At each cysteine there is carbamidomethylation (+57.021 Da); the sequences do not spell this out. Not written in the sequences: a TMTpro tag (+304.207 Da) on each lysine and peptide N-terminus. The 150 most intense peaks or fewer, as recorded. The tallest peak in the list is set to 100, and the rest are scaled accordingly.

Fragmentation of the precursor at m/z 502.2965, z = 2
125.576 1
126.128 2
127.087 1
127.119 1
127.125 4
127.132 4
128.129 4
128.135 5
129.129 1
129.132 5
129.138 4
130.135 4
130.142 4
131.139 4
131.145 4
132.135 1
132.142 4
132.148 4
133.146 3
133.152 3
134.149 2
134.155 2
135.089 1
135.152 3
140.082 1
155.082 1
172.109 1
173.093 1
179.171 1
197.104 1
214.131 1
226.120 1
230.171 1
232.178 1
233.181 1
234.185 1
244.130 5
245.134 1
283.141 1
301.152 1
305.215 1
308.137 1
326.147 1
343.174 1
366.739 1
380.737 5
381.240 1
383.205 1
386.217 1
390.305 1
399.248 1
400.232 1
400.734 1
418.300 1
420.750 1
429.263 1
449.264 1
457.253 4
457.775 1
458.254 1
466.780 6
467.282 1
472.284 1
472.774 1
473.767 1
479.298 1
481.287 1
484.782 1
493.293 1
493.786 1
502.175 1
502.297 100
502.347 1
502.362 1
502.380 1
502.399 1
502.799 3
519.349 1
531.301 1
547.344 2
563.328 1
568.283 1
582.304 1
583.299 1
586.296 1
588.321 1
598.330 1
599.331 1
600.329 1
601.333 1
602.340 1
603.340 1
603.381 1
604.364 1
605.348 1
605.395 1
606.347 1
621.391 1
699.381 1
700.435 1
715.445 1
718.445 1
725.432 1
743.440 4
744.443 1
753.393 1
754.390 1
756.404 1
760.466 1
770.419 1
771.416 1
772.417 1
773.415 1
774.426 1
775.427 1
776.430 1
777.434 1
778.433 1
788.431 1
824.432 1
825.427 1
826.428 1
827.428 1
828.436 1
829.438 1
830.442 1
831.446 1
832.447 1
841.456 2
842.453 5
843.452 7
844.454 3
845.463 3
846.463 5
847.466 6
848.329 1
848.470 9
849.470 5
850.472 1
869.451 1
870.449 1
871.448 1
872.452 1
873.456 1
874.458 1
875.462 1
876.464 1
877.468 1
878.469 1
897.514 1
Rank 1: IEGRPGA
Conf.: 95%
Bond coverage: 6 of 6
Neutral mass: 1002.578 Da
Specificity: one end was not made by the enzyme
Order not fixed by the main ion series: none
Ion assignments:
126.128  reporter ion
127.119  reporter ion
127.125  reporter ion
127.132  reporter ion
128.129  reporter ion
128.135  reporter ion
129.129  reporter ion
129.132  reporter ion
129.138  reporter ion
130.135  reporter ion
130.142  reporter ion
131.139  reporter ion
131.145  reporter ion
132.135  reporter ion
132.142  reporter ion
132.148  reporter ion
133.146  reporter ion
133.152  reporter ion
134.149  reporter ion
134.155  reporter ion
135.152  reporter ion
226.120  y3-H2O
244.130  y3
245.134  y3 isotope
305.215  whole tag
343.174  internal-EGR
380.737  b4^2
381.240  b4^2 isotope
383.205  y4-NH3
390.305  a1
400.232  y4
418.300  b1
420.750  b5-NH3^2
429.263  b5^2
449.264  b6-NH3^2
457.253  y5
457.775  b6^2
458.254  y5 isotope
493.293  p-H2O^2
493.786  p-NH3^2
502.297  p^2
519.349  a2
547.344  b2
568.283  y6-H2O
586.296  y6
604.364  b3
743.440  b4-NH3
744.443  b4-NH3 isotope
760.466  b4
897.514  b6-NH3

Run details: organism=Mus musculus. For digestion, trypsin was used. MS/MS fragmentation: HCD.